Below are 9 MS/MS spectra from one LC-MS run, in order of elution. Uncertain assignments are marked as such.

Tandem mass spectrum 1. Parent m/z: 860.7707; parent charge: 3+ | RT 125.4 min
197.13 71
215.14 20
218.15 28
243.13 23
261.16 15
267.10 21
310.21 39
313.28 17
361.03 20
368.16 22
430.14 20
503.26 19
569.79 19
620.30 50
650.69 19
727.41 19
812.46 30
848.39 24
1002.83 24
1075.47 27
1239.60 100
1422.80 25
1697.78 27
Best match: PVLFAANVAETDLPDGNEHTATVAK (fairly confident)
Monoisotopic mass: 2579.2867 Da
Precursor neutral mass: 2579.290 Da
Order not fixed by the main ion series: P1-V2, F4-V8, E10-L13, P14-E18, H19-V23, A24-K25
Identified fragments: 197.13: b2; 218.15: y2; 261.16: LF internal; 310.21: b3; 368.16: EHT internal; 620.30: y12²⁺; 727.41: y7; 812.46: b8; 1239.60: y12; 1697.78: y16

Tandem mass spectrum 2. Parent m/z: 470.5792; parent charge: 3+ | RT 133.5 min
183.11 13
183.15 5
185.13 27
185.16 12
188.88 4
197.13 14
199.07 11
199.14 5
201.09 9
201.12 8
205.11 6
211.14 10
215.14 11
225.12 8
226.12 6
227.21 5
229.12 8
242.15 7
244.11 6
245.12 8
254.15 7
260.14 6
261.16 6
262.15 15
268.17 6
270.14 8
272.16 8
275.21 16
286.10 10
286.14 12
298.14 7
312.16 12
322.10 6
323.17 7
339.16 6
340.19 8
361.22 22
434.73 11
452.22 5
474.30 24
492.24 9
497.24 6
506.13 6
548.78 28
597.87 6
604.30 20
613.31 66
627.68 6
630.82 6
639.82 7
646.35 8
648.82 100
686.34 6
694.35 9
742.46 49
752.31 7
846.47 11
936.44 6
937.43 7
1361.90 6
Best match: LAEIDSLGDLVSR plus a sodium ion in place of a proton (+21.982 Da), site not determined (fairly confident)
Precursor neutral mass: 1408.716 Da
Identified fragments: 183.11: SL-H2O internal; 185.13: b2; 201.09: AE internal; 201.12: SL internal; 229.12: DL internal; 245.12: y2-NH3; 262.15: y2; 286.14: LGD internal; 361.22: y3; 474.30: y4; 492.24: y9²⁺; 548.78: y10²⁺; 604.30: y11-H2O²⁺; 613.31: y11²⁺; 639.82: y12-H2O²⁺; 646.35: y6; 648.82: y12²⁺; 846.47: y8

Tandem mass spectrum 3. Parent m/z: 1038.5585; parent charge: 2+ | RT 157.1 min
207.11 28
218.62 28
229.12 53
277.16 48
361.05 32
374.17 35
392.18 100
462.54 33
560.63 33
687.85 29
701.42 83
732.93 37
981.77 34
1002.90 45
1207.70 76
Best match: EVYLVAEPM[+15.9949]AAAIGIGIDVK as its M+1 isotope (tentative)
Precursor neutral mass: 2075.102 Da (M+1 peak)
Identified fragments: 229.12: b2; 374.17: b3-H2O; 392.18: b3; 701.42: y7; 1207.70: y13-CH4SO

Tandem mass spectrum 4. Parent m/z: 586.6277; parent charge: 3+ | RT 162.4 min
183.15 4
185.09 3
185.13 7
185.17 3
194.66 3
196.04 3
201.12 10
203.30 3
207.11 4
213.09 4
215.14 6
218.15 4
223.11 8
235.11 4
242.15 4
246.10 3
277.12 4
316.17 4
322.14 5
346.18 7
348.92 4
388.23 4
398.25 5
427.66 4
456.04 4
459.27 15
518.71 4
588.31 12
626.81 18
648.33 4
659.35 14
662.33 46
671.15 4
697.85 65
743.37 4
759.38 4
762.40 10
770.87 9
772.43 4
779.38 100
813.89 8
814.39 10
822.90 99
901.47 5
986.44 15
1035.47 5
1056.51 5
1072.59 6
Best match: LSYAASIEELAEAVNR with a sodium ion in place of a proton (+21.982 Da) (unlocalised) (fairly confident)
Precursor neutral mass: 1756.861 Da
Identified fragments: 185.13: LA internal; 201.12: b2; 207.11: YA-CO internal; 235.11: YA internal; 322.14: SYA internal; 346.18: b3-H2O; 388.23: y3; 459.27: y4; 588.31: y5; 626.81: y11²⁺; 659.35: y6; 662.33: y12²⁺; 697.85: y13²⁺; 770.87: y14-NH3²⁺; 772.43: y7; 779.38: y14²⁺; 813.89: y15-H2O²⁺; 814.39: y15-NH3²⁺; 822.90: y15²⁺; 901.47: y8; 986.44: b9; 1035.47: y9-NH3

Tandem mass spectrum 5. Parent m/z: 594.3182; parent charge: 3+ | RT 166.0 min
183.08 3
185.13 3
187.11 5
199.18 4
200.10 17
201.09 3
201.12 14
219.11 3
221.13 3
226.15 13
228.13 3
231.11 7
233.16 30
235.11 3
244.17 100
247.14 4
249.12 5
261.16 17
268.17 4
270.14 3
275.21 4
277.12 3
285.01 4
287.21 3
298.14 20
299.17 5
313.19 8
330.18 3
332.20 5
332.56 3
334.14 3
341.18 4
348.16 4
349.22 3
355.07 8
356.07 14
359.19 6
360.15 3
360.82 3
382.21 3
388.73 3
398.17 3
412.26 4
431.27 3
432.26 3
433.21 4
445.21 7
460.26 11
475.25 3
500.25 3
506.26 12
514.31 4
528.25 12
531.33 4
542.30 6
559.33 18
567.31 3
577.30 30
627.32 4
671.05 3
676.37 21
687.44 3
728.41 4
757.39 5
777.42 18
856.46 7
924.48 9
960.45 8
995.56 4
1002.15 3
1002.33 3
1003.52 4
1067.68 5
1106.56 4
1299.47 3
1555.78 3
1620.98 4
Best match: FLAQVPAEFTVAFDPK as its M+1 isotope (confident)
Monoisotopic mass: 1778.9243 Da
Precursor neutral mass: 1779.933 Da (M+1 peak)
Order not fixed by the main ion series: F1-L2, P6-E8, P15-K16
Identified fragments: 183.08: AE-H2O internal; 185.13: LA internal; 200.10: AQ internal; 201.09: AE internal; 201.12: TV internal; 219.11: AF internal; 221.13: FT-CO internal; 226.15: y2-H2O; 228.13: QV internal; 231.11: FT-H2O internal; 233.16: a2; 244.17: y2; 249.12: FT internal; 261.16: b2; 268.17: VPA internal; 277.12: EF internal; 298.14: PAE internal; 299.17: AQV internal; 313.19: LAQ internal; 332.20: b3; 334.14: AFD internal; 341.18: y3-H2O; 348.16: AEF internal; 359.19: y3; 360.15: FDP internal; 412.26: LAQV internal; 432.26: a4; 433.21: VAFD internal; 445.21: PAEF internal; 460.26: b4; 506.26: y4; 531.33: a5; 542.30: b5-NH3; 559.33: b5; 577.30: y5; 676.37: y6; 777.42: y7; 856.46: b8; 924.48: y8; 1003.52: b9

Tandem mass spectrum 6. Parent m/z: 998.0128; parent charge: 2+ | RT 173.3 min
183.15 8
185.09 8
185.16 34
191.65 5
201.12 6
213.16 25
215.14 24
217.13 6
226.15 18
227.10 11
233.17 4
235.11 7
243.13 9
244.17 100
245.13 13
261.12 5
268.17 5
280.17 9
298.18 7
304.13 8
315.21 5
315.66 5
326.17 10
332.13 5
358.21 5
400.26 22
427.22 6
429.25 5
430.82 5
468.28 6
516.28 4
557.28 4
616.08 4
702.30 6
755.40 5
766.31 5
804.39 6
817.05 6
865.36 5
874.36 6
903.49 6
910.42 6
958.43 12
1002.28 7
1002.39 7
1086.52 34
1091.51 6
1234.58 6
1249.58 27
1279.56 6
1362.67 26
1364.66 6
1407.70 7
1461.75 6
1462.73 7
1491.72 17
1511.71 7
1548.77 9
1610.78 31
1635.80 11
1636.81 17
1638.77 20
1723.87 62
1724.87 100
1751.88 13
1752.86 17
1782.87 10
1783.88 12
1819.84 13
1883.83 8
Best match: VLFSSVLYPENYGFIPK with a sodium ion in place of a proton (+21.982 Da) (unlocalised) (fairly confident)
Precursor neutral mass: 1994.011 Da
Identified fragments: 185.16: a2; 213.16: b2; 226.15: y2-H2O; 244.17: y2; 358.21: FIP internal; 429.25: b4-H2O; 516.28: b5-H2O; 1086.52: y9; 1249.58: y10; 1362.67: y11; 1461.75: y12; 1491.72: b13; 1548.77: y13; 1610.78: a14; 1635.80: y14; 1636.81: y14 M+1; 1638.77: b14; 1723.87: a15; 1724.87: a15 M+1; 1751.88: b15; 1782.87: y15; 1783.88: y15 M+1

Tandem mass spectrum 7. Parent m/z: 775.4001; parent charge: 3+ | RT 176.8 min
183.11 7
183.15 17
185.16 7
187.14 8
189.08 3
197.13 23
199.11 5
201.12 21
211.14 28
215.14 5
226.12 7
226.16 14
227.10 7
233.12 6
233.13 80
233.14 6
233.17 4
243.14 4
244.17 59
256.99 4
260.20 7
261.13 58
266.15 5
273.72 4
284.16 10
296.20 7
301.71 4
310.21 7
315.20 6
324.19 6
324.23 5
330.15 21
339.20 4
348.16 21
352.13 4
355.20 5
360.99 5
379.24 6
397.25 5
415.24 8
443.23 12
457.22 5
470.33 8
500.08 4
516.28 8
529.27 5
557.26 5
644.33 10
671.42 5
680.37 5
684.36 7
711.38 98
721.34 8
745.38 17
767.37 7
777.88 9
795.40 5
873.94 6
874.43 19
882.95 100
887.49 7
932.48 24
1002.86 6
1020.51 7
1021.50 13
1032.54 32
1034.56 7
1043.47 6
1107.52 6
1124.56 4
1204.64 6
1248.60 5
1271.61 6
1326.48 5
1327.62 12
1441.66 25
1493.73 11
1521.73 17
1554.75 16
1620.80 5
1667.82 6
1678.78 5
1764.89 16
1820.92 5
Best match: M[+15.9949]LSIVPLLNGGGLFETGAGGSAPK with a sodium ion in place of a proton (+21.982 Da) (unlocalised) (fairly confident)
Precursor neutral mass: 2323.178 Da
Identified fragments: 183.11: LS-H2O internal; 183.15: PL-CO internal; 197.13: b2-CH4SO; 201.12: LS internal; 211.14: PL internal; 226.16: y2-H2O; 233.13: a2; 244.17: y2; 261.13: b2; 284.16: b3-CH4SO; 310.21: IVP internal; 315.20: y3; 324.23: PLL internal; 330.15: b3-H2O; 348.16: b3; 397.25: b4-CH4SO; 443.23: b4-H2O; 516.28: y6; 644.33: y8; 721.34: y16²⁺; 745.38: y9; 777.88: y17²⁺; 873.94: y19-H2O²⁺; 874.43: y19-NH3²⁺; 882.95: y19²⁺; 932.48: y20²⁺; 1032.54: y22²⁺; 1043.47: y11; 1327.62: y15; 1441.66: y16; 1554.75: y17; 1667.82: y18; 1764.89: y19

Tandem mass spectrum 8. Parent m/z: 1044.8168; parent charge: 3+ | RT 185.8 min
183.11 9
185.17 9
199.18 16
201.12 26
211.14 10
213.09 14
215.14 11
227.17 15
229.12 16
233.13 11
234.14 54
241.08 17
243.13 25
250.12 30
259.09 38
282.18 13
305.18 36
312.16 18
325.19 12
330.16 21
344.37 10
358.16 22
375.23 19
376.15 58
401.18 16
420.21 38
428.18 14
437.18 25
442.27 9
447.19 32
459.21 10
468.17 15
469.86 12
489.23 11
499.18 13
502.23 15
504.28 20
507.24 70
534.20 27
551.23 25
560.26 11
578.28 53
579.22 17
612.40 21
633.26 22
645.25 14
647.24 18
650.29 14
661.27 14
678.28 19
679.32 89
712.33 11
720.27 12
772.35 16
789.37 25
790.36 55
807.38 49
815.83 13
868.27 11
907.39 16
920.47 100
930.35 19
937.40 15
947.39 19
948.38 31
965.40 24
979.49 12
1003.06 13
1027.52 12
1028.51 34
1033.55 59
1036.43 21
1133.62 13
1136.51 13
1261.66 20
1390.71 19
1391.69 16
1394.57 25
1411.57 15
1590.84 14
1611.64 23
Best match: N[-17.0265]YNGFVEGTPYDAMSLEEVIIQTASDASK (doubtful); or NYN[-17.0265]GFVEGTPYDAMSLEEVIIQTASDASK (doubtful)
The site of the modification is ambiguous.
Precursor neutral mass: 3131.429 Da
Identified fragments under the best match: 183.11: SL-H2O internal; 199.18: II-CO internal; 201.12: SL internal; 215.14: LE-CO internal; 227.17: II internal; 229.12: VE internal; 234.14: y2; 241.08: EE-H2O internal; 243.13: LE internal; 259.09: EE internal; 305.18: y3; 312.16: SLE-H2O internal; 330.16: SLE internal; 358.16: EEV internal; 376.15: PYD internal; 420.21: y4; 447.19: PYDA internal; 459.21: SLEE internal; 489.23: y5-H2O; 507.24: y5; 551.23: a5; 560.26: y6-H2O; 578.28: y6; 579.22: b5; 650.29: a6; 661.27: b6-NH3; 678.28: b6; 679.32: y7; 789.37: y8-H2O; 790.36: y8-NH3; 807.38: y8; 920.47: y9; 937.40: a9; 947.39: b9-H2O; 948.38: b9-NH3; 965.40: b9; 1033.55: y10; 1261.66: y12; 1390.71: y13; 1411.57: b13; 1611.64: b15-H2O

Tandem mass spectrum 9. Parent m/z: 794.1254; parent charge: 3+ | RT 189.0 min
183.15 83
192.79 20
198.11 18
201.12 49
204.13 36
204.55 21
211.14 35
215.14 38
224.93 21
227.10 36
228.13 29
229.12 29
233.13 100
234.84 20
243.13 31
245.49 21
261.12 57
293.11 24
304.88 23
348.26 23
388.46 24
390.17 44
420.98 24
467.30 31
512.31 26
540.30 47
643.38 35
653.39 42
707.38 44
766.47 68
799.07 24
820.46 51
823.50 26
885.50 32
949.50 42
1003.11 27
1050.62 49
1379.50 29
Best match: LPESLLIIGGGPIGIELAQM[+15.9949]LTK as its M+1 isotope (fairly confident)
Monoisotopic mass: 2378.3495 Da
Precursor neutral mass: 2379.354 Da (M+1 peak)
Order not fixed by the main ion series: L1-P2, E3-L5, I8-G11, P12-I15, A18-K23
Identified fragments: 183.15: a2; 211.14: b2; 228.13: IGG internal; 512.31: a5; 540.30: b5; 643.38: y6-CH4SO; 653.39: b6; 707.38: y6; 766.47: b7; 820.46: y7; 885.50: y8-CH4SO; 949.50: y8; 1050.62: b11

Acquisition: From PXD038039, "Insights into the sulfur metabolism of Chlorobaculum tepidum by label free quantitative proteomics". Sample: Chlorobaculum tepidum TLS. Experimental condition: material: whole cell lysate; time: 40 hours post incubation. Peptides were produced with trypsin as the protease. Fragment ions were generated by HCD.